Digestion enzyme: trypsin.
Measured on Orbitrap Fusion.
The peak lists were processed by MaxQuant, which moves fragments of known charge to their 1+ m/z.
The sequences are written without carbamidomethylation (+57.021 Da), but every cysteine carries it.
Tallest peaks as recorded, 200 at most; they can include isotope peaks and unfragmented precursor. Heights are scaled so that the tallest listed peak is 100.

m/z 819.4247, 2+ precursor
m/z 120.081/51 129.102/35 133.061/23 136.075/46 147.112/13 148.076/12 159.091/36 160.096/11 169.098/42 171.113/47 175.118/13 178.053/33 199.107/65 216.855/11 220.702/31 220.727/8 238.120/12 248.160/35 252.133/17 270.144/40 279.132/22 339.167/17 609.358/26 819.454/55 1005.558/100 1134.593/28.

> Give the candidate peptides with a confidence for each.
{"TPASFEPAIDYVVTK": "99%"}

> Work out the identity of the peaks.
120.081 is imm F; 129.102 is y1-H2O; 136.075 is imm Y; 147.112 is y1; 169.098 is internal-PA; 171.113 is a2; 199.107 is b2; 248.160 is y2; 252.133 is b3-H2O; 270.144 is b3; 339.167 is b4-H2O; 609.358 is y5; 1005.558 is y9; 1134.593 is y10

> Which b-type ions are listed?
b2 and b3.

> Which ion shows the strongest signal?
m/z 1005.558 is assigned as y9, that is, the last 9 residues (PAIDYVVTK), charge 1+.

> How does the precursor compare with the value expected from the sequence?
The calculated value is m/z 819.4247, and the resulting error is 0.0 ppm.

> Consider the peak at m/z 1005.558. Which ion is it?
That's y9 at m/z 1005.558, in other words the last 9 residues (PAIDYVVTK), charge 1+.